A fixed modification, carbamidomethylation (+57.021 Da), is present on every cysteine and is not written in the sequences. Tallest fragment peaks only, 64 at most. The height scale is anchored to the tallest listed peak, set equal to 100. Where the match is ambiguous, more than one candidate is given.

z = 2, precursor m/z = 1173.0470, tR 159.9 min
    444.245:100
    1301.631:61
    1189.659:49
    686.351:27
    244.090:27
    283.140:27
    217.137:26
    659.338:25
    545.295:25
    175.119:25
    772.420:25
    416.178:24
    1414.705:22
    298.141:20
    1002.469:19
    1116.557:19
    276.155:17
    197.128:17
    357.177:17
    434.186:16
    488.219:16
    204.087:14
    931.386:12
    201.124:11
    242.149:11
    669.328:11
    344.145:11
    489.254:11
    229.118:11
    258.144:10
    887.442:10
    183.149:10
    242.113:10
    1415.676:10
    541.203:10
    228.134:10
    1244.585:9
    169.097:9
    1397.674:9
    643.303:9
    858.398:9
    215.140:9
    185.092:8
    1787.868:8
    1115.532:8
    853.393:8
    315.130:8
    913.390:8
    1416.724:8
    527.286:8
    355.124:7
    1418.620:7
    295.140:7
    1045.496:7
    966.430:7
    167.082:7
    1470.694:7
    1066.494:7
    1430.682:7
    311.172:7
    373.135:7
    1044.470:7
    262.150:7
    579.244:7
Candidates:
#1 MLQDAGWEIGELDDLNTPAEK	99%
Mods: none
Formula: C101H157N25O37S
Error: -4.2 ppm
Share of listed intensity explained: 53%
Bonds covered: 11 of 20
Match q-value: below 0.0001
Protein: Aspartate--tRNA ligase, cytoplasmic (G4VJ11)
Position in protein: 379-399
Observed mass: 2344.079 Da
Order taken from the database: M1-D4, A5-E8, E11-L12, P18-A19, E20-K21
Ions assigned:
- y2, 276.16
- y4, 444.25
- y5, 545.30
- y6, 659.34
- y7, 772.42
- y8, 887.44
- y9, 1002.47
- y11, 1244.59
- y12, 1301.63
- y13, 1414.71
- b4, 488.22
- b8, 931.39
- b9, 1044.47
- y2-H2O, 258.14
- y5-H2O, 527.29
- y13-NH3, 1397.67
- b8-H2O, 913.39
- a2, 217.14
- int PA, 169.10
- int LD-CO, 201.12
- int LN, 228.13
- int LD, 229.12
- int LQ, 242.15
- int PAE, 298.14
- int QDA, 315.13
- int LDD, 344.15
- int LQD, 357.18

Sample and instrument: The analysed material came from Schistosoma mansoni. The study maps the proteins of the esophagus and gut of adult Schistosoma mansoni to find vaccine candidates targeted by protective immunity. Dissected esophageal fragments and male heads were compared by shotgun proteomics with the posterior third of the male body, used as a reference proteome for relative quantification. Experimental condition: material: male head; time: adult, 45 days after mouse infection; sex: male. The enzyme used for digestion was trypsin.